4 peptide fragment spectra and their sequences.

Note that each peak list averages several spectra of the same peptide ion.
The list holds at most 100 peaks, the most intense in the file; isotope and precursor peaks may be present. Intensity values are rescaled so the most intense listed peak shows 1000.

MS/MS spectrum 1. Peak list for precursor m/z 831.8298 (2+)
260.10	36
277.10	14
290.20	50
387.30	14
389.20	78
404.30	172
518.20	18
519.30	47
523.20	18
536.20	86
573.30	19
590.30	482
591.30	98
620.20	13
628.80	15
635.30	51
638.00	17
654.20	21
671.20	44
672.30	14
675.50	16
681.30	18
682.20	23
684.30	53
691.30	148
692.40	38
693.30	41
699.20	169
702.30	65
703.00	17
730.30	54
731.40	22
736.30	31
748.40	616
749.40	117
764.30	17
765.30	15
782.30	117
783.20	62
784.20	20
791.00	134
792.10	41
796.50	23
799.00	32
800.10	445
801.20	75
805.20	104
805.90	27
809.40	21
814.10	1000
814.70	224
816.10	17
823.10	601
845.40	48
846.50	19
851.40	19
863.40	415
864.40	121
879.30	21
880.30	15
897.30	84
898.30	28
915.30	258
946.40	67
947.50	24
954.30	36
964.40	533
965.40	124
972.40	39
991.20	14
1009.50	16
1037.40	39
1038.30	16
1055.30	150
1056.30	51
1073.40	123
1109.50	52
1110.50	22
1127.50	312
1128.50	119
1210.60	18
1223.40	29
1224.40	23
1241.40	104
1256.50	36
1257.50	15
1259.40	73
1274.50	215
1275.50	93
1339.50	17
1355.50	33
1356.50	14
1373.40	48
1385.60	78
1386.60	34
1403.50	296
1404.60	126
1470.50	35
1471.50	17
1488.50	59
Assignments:
290.20: y2 +DR
404.30: y3 +N
590.30: y4 +W
691.30: y5 +T
748.40: y6 +G
863.40: y7 +D
964.40: y8 +T
1127.50: y9 +Y
1274.50: y10 +M(ox)
1403.50: y11 +E
702.30: y11(2+)
260.10: b2 +C(cam)V
389.20: b3 +E
536.20: b4 +M(ox)
699.20: b5 +Y
800.10: b6 +T
915.30: b7 +D
972.40: b8 +G
1073.40: b9 +T
1259.40: b10 +W
1373.40: b11 +N
1488.50: b12 +D
730.30: y6-H2O
845.40: y7-H2O
946.40: y8-H2O
1109.50: y9-H2O
1256.50: y10-H2O
1385.60: y11-H2O
518.20: b4-H2O
682.20: b5-NH3
782.30: b6-H2O
897.30: b7-H2O
954.30: b8-H2O
1055.30: b9-H2O
1241.40: b10-H2O
1355.50: b11-H2O
1470.50: b12-H2O
671.20: a5
823.10: parent-H2O(2+)
591.30: y4 13C
692.40: y5 13C
749.40: y6 13C
783.20: b6-H2O 13C
801.20: b6 13C
846.50: y7-H2O 13C
864.40: y7 13C
947.50: y8-H2O 13C
965.40: y8 13C
1056.30: b9-H2O 13C
1128.50: y9 13C
1275.50: y10 13C
1404.60: y11 13C
Best hit: C(cam)VEM(ox)YTDGTWNDR, 99%
Monoisotopic mass: 1661.6450 Da

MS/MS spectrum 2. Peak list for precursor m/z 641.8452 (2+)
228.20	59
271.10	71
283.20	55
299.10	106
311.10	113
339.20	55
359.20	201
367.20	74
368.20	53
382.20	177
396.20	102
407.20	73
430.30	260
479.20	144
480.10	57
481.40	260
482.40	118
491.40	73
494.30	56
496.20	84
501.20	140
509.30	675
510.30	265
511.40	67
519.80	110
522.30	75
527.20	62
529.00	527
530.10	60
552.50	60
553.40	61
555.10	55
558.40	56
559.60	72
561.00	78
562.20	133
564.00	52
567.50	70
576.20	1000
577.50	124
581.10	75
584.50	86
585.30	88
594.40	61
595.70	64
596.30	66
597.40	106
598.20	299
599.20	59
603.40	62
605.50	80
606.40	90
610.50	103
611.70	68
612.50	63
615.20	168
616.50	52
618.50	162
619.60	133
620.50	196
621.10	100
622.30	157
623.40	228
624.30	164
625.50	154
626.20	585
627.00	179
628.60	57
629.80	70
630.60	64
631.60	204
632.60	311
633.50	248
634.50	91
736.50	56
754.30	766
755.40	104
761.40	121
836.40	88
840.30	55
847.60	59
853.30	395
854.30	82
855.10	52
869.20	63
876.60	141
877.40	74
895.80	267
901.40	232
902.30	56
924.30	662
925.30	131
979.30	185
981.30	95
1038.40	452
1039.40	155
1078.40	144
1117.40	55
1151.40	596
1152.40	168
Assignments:
359.20: y4
430.30: y5 +A
754.30: y8 +NPL
901.40: y9 +F
311.10: b2 +FY
382.20: b3 +A
529.00: b4 +F
853.30: b7 +NPL
924.30: b8 +A
981.30: b9 +G
1038.40: b10 +G
1151.40: b11 +L
626.20: b5-NH3
501.20: a4
615.20: a5
632.60: parent-H2O(2+)
530.10: b4 13C
755.40: y8 13C
854.30: b7 13C
902.30: y9 13C
925.30: b8 13C
1039.40: b10 13C
1152.40: b11 13C
Best hit: FYAFNPLAGGLL, 99%
Monoisotopic mass: 1281.6758 Da

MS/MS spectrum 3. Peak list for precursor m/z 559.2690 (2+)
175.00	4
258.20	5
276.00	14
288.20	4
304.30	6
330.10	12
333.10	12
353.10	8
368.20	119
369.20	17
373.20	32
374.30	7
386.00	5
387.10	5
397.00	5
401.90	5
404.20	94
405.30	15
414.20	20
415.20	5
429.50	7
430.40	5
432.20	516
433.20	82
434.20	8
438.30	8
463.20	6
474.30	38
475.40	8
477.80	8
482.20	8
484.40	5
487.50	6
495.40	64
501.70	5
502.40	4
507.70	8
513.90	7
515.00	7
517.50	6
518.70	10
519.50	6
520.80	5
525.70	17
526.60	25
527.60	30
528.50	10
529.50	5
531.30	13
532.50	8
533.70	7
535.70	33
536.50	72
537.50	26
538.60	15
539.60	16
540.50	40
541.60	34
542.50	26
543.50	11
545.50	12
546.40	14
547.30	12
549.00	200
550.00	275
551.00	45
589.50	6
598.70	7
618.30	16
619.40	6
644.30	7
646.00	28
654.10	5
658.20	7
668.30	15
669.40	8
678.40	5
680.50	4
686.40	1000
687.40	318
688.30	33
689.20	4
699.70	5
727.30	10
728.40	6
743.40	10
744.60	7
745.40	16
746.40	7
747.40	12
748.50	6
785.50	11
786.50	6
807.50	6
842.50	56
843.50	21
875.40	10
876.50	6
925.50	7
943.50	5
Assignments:
373.20: y3 +PTR
474.30: y4 +T
686.40: y6 +PD
495.40: y9(2+) +M(ox)GV
432.20: b5
414.20: b5-H2O
404.20: a5
374.30: y3 13C
415.20: b5-H2O 13C
433.20: b5 13C
475.40: y4 13C
687.40: y6 13C
Best hit: GAM(ox)GVPDTPTR, 99%
Monoisotopic mass: 1116.5234 Da

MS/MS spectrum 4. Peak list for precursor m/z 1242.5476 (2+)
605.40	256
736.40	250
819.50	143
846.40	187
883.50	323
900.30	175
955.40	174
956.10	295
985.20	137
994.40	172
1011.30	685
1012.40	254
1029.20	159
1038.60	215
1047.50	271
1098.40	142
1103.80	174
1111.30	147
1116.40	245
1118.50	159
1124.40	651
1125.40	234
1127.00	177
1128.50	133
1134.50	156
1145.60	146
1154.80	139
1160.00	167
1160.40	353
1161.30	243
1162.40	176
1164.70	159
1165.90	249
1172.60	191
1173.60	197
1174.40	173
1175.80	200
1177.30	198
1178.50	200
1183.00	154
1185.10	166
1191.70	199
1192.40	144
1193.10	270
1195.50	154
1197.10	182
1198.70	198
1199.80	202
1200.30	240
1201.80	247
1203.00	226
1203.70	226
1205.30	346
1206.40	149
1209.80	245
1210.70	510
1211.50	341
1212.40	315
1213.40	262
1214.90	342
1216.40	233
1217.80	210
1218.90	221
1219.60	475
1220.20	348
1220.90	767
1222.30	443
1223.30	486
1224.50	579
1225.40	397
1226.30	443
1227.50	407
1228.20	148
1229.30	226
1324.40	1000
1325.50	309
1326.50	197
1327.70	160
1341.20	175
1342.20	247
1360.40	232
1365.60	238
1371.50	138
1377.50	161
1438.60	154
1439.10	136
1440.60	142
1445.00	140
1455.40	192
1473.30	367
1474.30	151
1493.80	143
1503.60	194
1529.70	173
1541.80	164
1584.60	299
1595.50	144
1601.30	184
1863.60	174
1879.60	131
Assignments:
736.40: y6
883.50: y7 +M(ox)
1011.30: y8 +Q
1124.40: y9 +L
1324.40: y11 +SL
900.30: b7
1160.40: b9 +FL
1360.40: b11 +SL
1879.60: b15
1029.20: b8-H2O
1584.60: y13 or b13-NH3
1012.40: y8 13C
1125.40: y9 13C
1161.30: b9 13C
1325.50: y11 13C
Best hit: FDYEDTEFLSLLQM(ox)MGQMNR, 85%; FDYEDTEFLSLLQMM(ox)GQMNR, 5%
Monoisotopic mass: 2483.0807 Da

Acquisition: The sample derives from Rattus norvegicus. The peptide ions were fragmented by CID. Fragments were measured at unit resolution, so match them within 0.5 m/z.